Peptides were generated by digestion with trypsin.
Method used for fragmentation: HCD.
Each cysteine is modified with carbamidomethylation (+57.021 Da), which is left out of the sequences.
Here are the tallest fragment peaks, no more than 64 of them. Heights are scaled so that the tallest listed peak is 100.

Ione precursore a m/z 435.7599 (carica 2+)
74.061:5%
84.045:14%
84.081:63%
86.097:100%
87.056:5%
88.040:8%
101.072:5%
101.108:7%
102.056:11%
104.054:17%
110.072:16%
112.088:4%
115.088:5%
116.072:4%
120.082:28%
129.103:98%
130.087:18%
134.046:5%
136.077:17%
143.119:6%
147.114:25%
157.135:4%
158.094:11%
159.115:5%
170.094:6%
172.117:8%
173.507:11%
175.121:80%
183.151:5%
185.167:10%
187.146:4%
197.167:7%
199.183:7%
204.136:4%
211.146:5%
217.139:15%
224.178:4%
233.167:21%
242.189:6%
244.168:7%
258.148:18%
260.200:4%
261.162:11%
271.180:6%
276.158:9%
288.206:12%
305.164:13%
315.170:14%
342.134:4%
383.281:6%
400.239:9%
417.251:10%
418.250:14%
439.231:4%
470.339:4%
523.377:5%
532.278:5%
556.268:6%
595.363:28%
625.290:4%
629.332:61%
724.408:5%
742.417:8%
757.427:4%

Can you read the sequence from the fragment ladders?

The precursor is at m/z 435.7599, its charge is 2+, and its neutral mass is 869.505 Da.

y-ion ladder, read starting at the C-terminus, from H2O plus a proton (19.018):
y1 175.121: +156.103 = R
y2 288.206: +113.085 = L/I
y3 417.251: +129.045 = E
y4 532.278: +115.027 = D
y5 629.332: +97.054 = P
y6 742.417: +113.085 = L/I
What remains between the final y ion and the whole peptide (MH+)? 128.10 = K

The matched peptide is KLPDELR, calculated mass 869.497 Da. The mass differences alone cannot distinguish L from I.

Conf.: 0.99
Ion assignments: imm(E-18) 84.045; imm(K-17) 84.081; imm(L/I) 86.097; imm(D) 88.040; a1 101.108; imm(E) 102.056; imm(R-17) 112.088; y1-17 158.094; y1 175.121; b2-18 224.178; b2 242.189; y2-17 271.180; y2 288.206; y5(2+) 315.170; int(PDE) 342.134; y3 417.251; y4 532.278; y5 629.332; y6-18 724.408; y6 742.417